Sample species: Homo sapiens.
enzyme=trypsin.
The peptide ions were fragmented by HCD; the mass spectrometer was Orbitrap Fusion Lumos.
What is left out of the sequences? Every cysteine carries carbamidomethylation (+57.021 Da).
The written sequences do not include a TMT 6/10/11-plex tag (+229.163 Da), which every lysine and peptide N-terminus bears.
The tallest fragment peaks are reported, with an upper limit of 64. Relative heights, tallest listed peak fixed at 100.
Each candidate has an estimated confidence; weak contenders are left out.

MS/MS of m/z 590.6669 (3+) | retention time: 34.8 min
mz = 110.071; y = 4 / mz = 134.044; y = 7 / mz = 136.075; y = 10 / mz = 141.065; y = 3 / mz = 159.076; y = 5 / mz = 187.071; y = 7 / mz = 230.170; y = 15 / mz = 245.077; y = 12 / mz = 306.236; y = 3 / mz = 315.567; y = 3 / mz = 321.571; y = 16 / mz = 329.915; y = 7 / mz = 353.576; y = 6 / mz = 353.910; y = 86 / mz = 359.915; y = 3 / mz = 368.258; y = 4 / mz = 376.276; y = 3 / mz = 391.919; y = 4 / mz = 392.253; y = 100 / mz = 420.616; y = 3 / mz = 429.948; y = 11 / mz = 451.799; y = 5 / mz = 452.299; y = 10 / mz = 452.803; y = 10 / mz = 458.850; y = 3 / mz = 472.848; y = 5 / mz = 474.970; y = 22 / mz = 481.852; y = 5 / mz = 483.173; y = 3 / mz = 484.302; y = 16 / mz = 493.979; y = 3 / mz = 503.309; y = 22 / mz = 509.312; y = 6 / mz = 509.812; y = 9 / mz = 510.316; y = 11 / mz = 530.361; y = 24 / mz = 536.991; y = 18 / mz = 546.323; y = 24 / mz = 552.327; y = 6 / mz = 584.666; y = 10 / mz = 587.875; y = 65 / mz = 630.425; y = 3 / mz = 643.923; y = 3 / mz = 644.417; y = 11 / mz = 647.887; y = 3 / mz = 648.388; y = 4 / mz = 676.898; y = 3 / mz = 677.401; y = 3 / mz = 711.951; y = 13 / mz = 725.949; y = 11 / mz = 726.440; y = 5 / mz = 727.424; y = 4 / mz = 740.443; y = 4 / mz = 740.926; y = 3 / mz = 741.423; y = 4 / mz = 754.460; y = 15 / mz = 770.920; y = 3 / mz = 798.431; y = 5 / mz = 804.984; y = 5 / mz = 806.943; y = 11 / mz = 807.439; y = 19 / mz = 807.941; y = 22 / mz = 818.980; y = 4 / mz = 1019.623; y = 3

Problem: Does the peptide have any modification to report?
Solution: Yes, the peptide bears deamidation on N3.

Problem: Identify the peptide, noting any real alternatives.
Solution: KKN(+0.98)DIYGED (near certain, 99%)

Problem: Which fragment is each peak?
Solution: [(134.044, "y(1)"), (136.075, "imm. Y"), (230.170, "tag ion"), (245.077, "y(2)-H2O"), (472.848, "b(2)(2+)"), (483.173, "y(4)"), (530.361, "b(3)(2+)"), (584.666, "p-H2O(3+)"), (587.875, "b(4)(2+)"), (644.417, "b(5)(2+)"), (725.949, "b(6)(2+)"), (754.460, "b(7)(2+)"), (818.980, "b(8)(2+)")]